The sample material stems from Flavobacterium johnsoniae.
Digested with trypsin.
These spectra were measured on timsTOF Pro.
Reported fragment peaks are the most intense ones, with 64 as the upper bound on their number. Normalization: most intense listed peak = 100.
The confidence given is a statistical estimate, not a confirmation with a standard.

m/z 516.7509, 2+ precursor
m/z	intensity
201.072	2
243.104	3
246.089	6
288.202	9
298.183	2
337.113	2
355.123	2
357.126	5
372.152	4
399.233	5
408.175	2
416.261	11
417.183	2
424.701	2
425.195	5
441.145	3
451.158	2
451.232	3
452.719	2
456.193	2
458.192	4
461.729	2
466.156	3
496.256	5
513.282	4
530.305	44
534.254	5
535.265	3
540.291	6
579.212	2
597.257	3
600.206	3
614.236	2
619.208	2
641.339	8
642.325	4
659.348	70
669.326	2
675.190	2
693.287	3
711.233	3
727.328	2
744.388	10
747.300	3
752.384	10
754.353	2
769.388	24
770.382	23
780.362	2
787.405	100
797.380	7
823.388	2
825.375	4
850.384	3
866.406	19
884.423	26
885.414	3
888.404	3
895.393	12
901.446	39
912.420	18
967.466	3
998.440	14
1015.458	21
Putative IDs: {"MNQENQLR": "99%"}
Chemical formula: C40H69N15O15S | Calculated monoisotopic mass: 1031.4818 Da | Matched intensity: 64% | Bonds covered: 6 of 7 | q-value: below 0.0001 | Neutral mass: 1031.487 Da | Stretches of unproven order: L7-R8
Peak identities: y2 +LR (288.202), y3 +Q (416.261), y4 +N (530.305), y5 +E (659.348), y6 +Q (787.405), y7 +N (901.446), y7²⁺ (451.232), b2 +MN (246.089), y3-NH3 (399.233), y4-NH3 (513.282), y5-H2O (641.339), y5-NH3 (642.325), y6-H2O (769.388), y6-NH3 (770.382), y7-NH3 (884.423), b3-NH3 (357.126), b5-NH3 (600.206), NQE internal (372.152)